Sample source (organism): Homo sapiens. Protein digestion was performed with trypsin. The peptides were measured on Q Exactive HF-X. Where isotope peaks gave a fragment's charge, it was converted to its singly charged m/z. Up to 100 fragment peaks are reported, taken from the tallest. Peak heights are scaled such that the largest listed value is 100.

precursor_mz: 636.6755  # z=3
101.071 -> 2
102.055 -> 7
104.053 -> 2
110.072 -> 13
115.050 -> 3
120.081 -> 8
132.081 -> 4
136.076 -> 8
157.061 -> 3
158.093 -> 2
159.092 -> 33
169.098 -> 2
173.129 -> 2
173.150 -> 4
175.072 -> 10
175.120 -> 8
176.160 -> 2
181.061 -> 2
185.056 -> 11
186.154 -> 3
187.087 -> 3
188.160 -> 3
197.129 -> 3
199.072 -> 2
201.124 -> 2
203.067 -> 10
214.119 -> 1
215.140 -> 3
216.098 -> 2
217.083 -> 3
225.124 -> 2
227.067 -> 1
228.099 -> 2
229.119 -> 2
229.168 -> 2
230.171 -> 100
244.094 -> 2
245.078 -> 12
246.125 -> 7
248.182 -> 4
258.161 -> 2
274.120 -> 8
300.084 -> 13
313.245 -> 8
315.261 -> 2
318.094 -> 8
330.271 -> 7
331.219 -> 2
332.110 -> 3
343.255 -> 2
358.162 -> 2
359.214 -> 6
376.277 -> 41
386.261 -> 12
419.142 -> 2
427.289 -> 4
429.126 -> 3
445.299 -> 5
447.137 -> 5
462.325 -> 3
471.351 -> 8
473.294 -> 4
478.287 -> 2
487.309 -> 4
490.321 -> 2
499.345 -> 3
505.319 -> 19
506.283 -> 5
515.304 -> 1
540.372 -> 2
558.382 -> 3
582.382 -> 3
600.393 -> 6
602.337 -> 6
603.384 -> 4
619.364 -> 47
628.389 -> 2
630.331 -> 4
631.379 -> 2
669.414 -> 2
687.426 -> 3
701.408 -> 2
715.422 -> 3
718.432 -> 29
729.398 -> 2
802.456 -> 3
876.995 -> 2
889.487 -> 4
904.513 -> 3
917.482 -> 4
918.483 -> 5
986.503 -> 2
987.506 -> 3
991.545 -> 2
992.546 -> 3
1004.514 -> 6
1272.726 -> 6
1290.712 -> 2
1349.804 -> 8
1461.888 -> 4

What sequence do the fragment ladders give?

For precursor m/z 636.6755 and charge 3+: neutral mass 1907.005 Da.

From a start of water plus a proton (19.018), the y ions read from the C-terminal end:
y1 376.277: +357.259 = K(+229.16)
y2 505.319: +129.042 = E
y3 619.364: +114.045 = N
y4 718.432: +99.068 = V
y5 904.513: +186.081 = W
y6 991.545: +87.032 = S
y8 1461.888: +470.343 = maybe K(+229.16) + L/I; order not shown
The gap from the last y ion to the whole peptide (MH+) is 446.12, which corresponds to a gap, left open

Beginning at a proton (1.007), read the b ions from the N-terminus:
b2 203.067: +202.060 = maybe A + M, or D + S; order not shown
b3 318.094: +115.027 = D
b4 447.137: +129.043 = E
b6 917.482: +470.345 = maybe K(+229.16) + L/I; order not shown
b7 1004.514: +87.032 = S

Putting the steps together: [202.060]DE[470.345]SWVNEK[TMT6plex]. This is not a full sequence.

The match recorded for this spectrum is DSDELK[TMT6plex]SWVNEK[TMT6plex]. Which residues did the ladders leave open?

DS accounts for the 202.060 gap (calc. 202.059).
LK[TMT6plex] accounts for the 470.345 gap (calc. 470.342).
Calculated mass 1907.004 Da; observed 1907.005 Da.

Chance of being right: 0.99
What each peak is: 102.06 -> immonium E, 159.09 -> immonium W, 175.07 -> a2, 185.06 -> b2-H2O, 203.07 -> b2, 230.17 -> whole tag, 300.08 -> b3-H2O, 318.09 -> b3, 332.11 -> SDE internal, 358.16 -> DEL internal, 376.28 -> y1, 419.14 -> a4, 429.13 -> b4-H2O, 447.14 -> b4, 487.31 -> y2-H2O, 505.32 -> y2, 540.37 -> LK[TMT6plex]S-H2O internal, 558.38 -> LK[TMT6plex]S internal, 582.38 -> ELK[TMT6plex]-H2O internal, 600.39 -> ELK[TMT6plex] internal, 602.34 -> y3-NH3, 619.36 -> y3, 631.38 -> K[TMT6plex]SW internal, 687.43 -> ELK[TMT6plex]S internal, 701.41 -> y4-NH3, 715.42 -> DELK[TMT6plex] internal, 718.43 -> y4, 889.49 -> a6, 904.51 -> y5, 917.48 -> b6, 986.50 -> b7-H2O, 991.55 -> y6, 1004.51 -> b7, 1461.89 -> y8